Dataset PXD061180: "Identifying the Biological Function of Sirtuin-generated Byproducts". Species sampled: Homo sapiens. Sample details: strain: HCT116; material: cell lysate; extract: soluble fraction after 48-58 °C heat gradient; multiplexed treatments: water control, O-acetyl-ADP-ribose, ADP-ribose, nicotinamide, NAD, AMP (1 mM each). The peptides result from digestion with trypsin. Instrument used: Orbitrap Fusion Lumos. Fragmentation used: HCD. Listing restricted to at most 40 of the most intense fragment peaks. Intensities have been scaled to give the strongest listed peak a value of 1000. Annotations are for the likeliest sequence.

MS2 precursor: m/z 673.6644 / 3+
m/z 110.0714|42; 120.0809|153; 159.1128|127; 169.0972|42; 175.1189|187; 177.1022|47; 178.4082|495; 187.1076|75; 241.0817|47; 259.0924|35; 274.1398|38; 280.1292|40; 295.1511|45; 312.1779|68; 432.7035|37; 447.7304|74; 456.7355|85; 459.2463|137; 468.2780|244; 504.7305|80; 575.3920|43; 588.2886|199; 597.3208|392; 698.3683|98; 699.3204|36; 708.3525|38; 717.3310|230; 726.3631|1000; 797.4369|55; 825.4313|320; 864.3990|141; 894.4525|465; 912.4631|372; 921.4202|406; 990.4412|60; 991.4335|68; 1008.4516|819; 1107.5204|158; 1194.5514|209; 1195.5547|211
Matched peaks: 110.0714 = imm(H); 120.0809 = imm(F); 159.1128 = internal VS-CO; 169.0972 = internal VS-H2O; 175.1189 = y1+; 187.1076 = internal VS; 241.0817 = internal EE-H2O; 259.0924 = internal EE; 274.1398 = internal SVS; 295.1511 = y2-NH3+; 312.1779 = y2+; 432.7035 = y6++; 459.2463 = y3+; 468.2780 = b1+; 504.7305 = y8++; 588.2886 = y4+; 597.3208 = b2+; 698.3683 = a3+; 699.3204 = y5-H2O+; 708.3525 = b3-H2O+; 717.3310 = y5+; 726.3631 = b3+; 797.4369 = a4+; 825.4313 = b4+; 864.3990 = y6+; 894.4525 = b5-H2O+; 912.4631 = b5+; 921.4202 = y7+; 990.4412 = y8-H2O+; 991.4335 = y8-NH3+; 1008.4516 = y8+; 1107.5204 = y9+; 1194.5514 = y10+; 1195.5547 = y10+ iso1
Leading candidate: [TMTpro]-YEEVSVSGFEEFHR (confidence 0.99)
Formula: C85[13C]7H132N20[15N]2O29
Calculated mass: 2017.9706 Da
Precursor mass error: +0.4 ppm
Backbone bonds with an ion: 13 of 13
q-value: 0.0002